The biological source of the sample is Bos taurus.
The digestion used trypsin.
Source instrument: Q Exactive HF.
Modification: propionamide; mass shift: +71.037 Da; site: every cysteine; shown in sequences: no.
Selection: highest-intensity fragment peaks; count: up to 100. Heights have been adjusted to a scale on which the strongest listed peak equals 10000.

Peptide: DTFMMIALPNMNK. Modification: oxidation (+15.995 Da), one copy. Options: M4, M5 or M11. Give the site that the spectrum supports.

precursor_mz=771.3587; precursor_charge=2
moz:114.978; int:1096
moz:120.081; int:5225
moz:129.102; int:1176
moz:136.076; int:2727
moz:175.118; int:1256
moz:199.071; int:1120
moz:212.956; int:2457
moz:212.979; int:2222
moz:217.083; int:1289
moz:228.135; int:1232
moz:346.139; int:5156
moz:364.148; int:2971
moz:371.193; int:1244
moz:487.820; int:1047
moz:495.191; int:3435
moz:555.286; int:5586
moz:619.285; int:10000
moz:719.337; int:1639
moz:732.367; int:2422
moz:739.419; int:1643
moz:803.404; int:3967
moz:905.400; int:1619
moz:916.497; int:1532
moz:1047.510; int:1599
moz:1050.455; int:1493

With the modification at M11, the peptide reads DTFMMIALPNM[Oxidation]NK. The ion evidence from y5 at 619.285, y6 at 732.367 and y7 at 803.404 matches a modified M11 and not a modification on M5. M11 accounts for b4 at 495.191, y5 at 619.285 and y7 at 803.404, which M4 cannot do.

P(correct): 0.99
Peak identities:
619.285  y5
732.367  y6
803.404  y7
916.497  y8
217.083  b2
364.148  b3
495.191  b4
129.102  y1-H2O
555.286  y5-CH4SO
199.071  b2-H2O
346.139  b3-H2O
120.081  imm F